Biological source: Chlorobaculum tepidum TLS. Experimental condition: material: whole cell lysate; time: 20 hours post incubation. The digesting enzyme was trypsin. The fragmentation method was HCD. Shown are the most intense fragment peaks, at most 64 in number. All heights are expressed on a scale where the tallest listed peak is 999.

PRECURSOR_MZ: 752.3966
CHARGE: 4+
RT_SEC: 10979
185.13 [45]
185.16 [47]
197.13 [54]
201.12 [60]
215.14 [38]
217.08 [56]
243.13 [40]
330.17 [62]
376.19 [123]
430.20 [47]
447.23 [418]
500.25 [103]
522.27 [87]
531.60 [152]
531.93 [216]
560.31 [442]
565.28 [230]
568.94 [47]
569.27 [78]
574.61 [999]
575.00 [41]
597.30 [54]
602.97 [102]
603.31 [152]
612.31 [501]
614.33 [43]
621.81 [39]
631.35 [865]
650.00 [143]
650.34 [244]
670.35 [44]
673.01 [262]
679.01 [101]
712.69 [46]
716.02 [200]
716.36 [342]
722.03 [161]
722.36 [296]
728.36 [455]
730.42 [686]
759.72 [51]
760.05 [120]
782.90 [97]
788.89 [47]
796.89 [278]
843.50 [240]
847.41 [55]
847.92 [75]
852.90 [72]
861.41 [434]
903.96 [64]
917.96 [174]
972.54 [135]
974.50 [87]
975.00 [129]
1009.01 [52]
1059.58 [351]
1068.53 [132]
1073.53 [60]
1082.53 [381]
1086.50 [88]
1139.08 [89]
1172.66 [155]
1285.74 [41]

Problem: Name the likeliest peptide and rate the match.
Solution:
#1 IRDDVATEADRVNHEILSEIVALASNR (confidence 99%)

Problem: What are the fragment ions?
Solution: 185.13 int(AL), 201.12 int(LS), 215.14 int(EI-CO), 217.08 int(SE), 243.13 int(EI), 330.17 int(LSE), 376.19 y3, 430.20 y4-NH3, 447.23 y4, 500.25 b4, 531.60 b14³⁺, 531.93 b14³⁺ M+1, 560.31 y5, 574.61 b15³⁺, 612.31 b16³⁺, 614.33 y6-NH3, 621.81 b11²⁺, 631.35 y6, 650.00 b17³⁺, 650.34 b17³⁺ M+1, 670.35 b6, 679.01 b18³⁺, 722.03 b19³⁺, 722.36 b19³⁺ M+1, 728.36 b13²⁺, 730.42 y7, 759.72 b20³⁺, 760.05 b20³⁺ M+1, 796.89 b14²⁺, 843.50 y8, 852.90 b15-NH3²⁺, 861.41 b15²⁺, 917.96 b16²⁺, 972.54 y9, 974.50 b17²⁺, 975.00 b17²⁺ M+1, 1009.01 b18-H2O²⁺, 1059.58 y10, 1073.53 b19-H2O²⁺, 1082.53 b19²⁺, 1086.50 b10, 1139.08 b20²⁺, 1172.66 y11, 1285.74 y12